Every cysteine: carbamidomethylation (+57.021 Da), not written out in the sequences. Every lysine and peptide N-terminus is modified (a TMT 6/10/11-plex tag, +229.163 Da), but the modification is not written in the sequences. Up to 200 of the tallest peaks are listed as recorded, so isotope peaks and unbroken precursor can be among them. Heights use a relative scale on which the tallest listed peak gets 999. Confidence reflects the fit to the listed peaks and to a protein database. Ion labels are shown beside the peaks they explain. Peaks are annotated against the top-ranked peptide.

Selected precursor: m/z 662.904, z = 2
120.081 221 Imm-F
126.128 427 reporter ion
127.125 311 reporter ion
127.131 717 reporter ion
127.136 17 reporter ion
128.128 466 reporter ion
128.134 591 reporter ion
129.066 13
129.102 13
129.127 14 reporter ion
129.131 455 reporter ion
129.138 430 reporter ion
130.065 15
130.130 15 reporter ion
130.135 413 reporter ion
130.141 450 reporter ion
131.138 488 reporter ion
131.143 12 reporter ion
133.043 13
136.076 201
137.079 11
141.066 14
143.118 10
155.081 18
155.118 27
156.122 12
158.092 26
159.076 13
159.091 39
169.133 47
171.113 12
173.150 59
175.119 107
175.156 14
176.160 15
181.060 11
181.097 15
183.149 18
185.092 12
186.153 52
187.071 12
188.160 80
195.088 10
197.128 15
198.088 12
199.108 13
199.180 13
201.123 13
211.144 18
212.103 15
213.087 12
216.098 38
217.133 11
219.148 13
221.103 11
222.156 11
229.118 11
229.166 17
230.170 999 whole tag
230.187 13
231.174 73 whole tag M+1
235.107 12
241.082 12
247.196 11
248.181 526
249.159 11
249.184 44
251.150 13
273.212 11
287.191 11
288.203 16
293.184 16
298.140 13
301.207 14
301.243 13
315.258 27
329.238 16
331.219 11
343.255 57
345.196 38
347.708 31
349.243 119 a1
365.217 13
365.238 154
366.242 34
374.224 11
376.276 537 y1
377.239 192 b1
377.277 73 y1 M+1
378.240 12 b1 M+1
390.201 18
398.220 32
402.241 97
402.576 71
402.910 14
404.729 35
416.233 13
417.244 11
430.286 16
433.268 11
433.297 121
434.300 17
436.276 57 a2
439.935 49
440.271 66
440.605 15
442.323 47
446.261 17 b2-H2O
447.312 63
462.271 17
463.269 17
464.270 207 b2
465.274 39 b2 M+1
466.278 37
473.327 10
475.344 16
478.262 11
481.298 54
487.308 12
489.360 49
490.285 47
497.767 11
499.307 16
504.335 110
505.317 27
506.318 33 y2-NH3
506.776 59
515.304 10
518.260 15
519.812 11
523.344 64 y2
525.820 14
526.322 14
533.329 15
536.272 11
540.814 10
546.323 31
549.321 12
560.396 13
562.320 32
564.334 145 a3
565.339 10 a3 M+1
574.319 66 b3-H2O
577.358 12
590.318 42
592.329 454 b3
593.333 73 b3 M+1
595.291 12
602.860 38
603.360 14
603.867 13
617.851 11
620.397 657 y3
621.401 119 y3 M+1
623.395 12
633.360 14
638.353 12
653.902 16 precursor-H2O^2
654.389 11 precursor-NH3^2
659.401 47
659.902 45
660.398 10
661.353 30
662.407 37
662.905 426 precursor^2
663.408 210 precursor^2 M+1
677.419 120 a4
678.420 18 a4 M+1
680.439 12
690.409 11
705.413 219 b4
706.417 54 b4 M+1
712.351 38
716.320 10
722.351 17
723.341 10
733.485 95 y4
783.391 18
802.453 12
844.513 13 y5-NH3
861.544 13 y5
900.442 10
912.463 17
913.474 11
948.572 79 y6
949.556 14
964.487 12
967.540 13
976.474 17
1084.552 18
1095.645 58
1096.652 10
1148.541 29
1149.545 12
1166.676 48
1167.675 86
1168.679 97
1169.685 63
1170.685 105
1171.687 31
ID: FSQLPFK (prob. 99%)
Elemental formula: C59[13C]8H103N11[15N]2O14
Calculated mass: 1323.7957 Da
Bond coverage: 6 of 6
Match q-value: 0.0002
Protein: NEDD4-binding protein 1 (N4BP1, O75113)
Protein's organism: Homo sapiens
Stretches of unproven order: none

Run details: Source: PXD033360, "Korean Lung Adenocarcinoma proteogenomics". The specimen is from Homo sapiens. Digestion was done with trypsin. Tandem mass spectra were obtained on Q Exactive by means of HCD fragmentation.